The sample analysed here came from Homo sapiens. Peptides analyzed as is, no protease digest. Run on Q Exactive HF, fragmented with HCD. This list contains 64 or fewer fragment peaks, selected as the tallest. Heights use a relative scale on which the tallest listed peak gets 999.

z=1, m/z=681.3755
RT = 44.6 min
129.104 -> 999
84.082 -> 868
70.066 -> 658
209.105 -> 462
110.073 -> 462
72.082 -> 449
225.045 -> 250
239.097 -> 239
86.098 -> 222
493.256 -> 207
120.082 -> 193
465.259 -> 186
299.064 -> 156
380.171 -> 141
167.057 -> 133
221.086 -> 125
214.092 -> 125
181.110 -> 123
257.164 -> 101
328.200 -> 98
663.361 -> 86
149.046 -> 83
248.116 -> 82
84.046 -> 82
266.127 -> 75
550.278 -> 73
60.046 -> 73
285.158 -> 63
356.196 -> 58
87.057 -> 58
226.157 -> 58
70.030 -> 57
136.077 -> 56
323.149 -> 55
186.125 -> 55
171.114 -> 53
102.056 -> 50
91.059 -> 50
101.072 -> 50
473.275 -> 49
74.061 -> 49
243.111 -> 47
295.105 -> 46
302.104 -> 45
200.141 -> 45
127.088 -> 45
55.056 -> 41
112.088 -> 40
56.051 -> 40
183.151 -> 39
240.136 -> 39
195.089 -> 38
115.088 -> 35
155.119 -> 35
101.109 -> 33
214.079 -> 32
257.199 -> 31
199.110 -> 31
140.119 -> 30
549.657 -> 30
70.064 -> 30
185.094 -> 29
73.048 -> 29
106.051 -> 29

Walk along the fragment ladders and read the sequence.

Precursor m/z = 681.3755, charge = 1+, neutral mass = 680.368 Da.

Reading the b ions from the N-terminus, with a proton (1.007) as the start:
b2 209.105: +208.098 = a gap (could be A + H, in either order)
b3 266.127: +57.022 = G
b4 323.149: +57.022 = G
b5 380.171: +57.022 = G
b6 493.256: +113.085 = L/I
b7 550.278: +57.022 = G
Between the last b ion and the whole peptide (MH+ - H2O): 113.09 = L/I

These steps get as far as [208.098 Da]GGGLGL, leaving the gaps open. L = Leu or Ile.

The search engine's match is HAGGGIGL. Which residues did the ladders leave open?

The gap of 208.098 is HA, calculated 208.096.
The peptide's calculated mass is 680.361 Da.

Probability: 0.99
Annotated peaks:
- y6, 473.275
- b2 +HA, 209.105
- b3 +G, 266.127
- b4 +G, 323.149
- b5 +G, 380.171
- b6 +I, 493.256
- b7 +G, 550.278
- y2-18, 171.114
- a2, 181.110
- a6, 465.259
- precursor-18, 663.361
- AGGG internal, 243.111
- GGGI internal, 285.158
- imm L/I, 86.098
- imm H, 110.073